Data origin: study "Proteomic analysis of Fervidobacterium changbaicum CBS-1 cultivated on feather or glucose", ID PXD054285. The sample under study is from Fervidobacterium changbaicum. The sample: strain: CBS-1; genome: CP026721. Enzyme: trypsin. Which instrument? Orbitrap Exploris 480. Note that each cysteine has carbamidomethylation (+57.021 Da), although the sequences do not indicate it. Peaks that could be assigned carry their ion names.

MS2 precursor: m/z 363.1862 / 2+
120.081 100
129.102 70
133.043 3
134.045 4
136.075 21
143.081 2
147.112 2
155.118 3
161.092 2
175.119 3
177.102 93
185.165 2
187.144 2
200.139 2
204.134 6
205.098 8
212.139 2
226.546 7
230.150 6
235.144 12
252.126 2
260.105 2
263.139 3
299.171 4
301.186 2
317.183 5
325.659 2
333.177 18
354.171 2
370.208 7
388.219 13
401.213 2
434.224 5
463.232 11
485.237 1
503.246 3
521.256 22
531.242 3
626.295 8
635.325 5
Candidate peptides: unassigned